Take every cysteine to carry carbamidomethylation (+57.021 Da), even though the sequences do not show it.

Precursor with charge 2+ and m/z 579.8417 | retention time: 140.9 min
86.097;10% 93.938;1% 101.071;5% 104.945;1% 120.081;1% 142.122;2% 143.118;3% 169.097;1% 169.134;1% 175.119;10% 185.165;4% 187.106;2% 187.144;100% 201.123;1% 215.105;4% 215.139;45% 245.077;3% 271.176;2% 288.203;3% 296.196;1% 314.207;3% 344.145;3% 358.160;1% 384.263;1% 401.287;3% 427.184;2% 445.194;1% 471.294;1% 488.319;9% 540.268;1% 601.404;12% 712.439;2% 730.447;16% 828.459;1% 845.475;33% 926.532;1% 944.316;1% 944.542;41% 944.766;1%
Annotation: [(175.119, "y1"), (288.203, "y2"), (401.287, "y3"), (488.319, "y4"), (601.404, "y5"), (730.447, "y6"), (845.475, "y7"), (944.542, "y8"), (215.139, "b2"), (314.207, "b3"), (271.176, "y2-NH3"), (384.263, "y3-NH3"), (471.294, "y4-NH3"), (712.439, "y6-H2O"), (926.532, "y8-H2O"), (296.196, "b3-H2O"), (540.268, "b5-H2O"), (187.144, "a2"), (201.123, "int(LS)"), (245.077, "int(DE)"), (344.145, "int(VDE)"), (358.160, "int(DEL)"), (445.194, "int(DELS)"), (86.097, "L/I immonium")]
Matches: {"TLVDELSLIR": "99%"}
Modified residues: none | Molecular formula: C51H91N13O17 | Theoretical neutral mass: 1157.6656 Da | Mass error: +2.8 ppm | Bonds covered: 8 of 9 | Protein match: sphinganine-1-phosphate aldolase (spl-3, Q966E7) | Protein's organism: Caenorhabditis elegans | Stretches of unproven order: T1-L2

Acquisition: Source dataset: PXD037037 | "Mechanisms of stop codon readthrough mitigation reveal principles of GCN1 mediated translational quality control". The study covers Caenorhabditis elegans and Homo sapiens. Digestion of the proteins employed trypsin. Fragmentation by HCD; spectra measured on Q Exactive HF.